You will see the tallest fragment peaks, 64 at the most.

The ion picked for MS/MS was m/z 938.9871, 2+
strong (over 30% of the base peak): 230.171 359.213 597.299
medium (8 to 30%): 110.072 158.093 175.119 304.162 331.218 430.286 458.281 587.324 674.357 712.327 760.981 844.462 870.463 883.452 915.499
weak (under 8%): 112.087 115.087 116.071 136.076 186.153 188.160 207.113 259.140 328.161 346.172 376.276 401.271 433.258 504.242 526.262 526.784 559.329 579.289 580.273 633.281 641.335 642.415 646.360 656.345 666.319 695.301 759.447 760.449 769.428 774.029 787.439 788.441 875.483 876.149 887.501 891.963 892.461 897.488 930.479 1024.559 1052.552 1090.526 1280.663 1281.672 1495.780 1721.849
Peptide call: (+229.16)-EVESIGAHLN(+0.98)AYSTR
How sure: firm
Next best: n/a
Elemental formula: C78[13C]4H130N21[15N]O28
Backbone bonds with an ion: 12 of 14
Order taken from the database: Y12-T14
Peak annotations: y5 at 597.299 | tag ion at 230.171 | b1 at 359.213 | b3 at 587.324 | y1 at 175.119 | b6 at 844.462 | b4 at 674.357 | y6 at 712.327 | imm(H) at 110.072 | a1 at 331.218 | b2 at 458.281 | b7 at 915.499 | y1-NH3 at 158.093 | a2 at 430.286 | b4-H2O at 656.345 | y3-NH3 at 346.172 | b8 at 1052.552 | imm(Y) at 136.076 | b5-H2O at 769.428 | b8^2 at 526.784 | y2-NH3 at 259.140 | b10 isotope at 1281.672 | b10 at 1280.663 | y4 at 526.262 | a8 at 1024.559 | a3 at 559.329 | precursor-NH3^2 at 930.479 | a4 at 646.360 | b5 at 787.439 | y5-NH3 at 580.273 | a7 at 887.501 | y10 at 1090.526 | y5-H2O at 579.289 | imm(R-NH3) at 112.087 | b7-H2O at 897.488 | a5 at 759.447 | y6-NH3 at 695.301

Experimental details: Taxonomy: Mus musculus. Experimental condition: strain: C57BL/6 background; material: tibialis anterior muscle; health: mixed: healthy and Duchenne muscular dystrophy models; time: 80 weeks of age; multiplexed genotypes: wild type, mdx, mdx52 (3 mice each); fraction: IEF fraction 46. The proteins underwent trypsin digestion. Instrument = Q Exactive; fragmentation = HCD.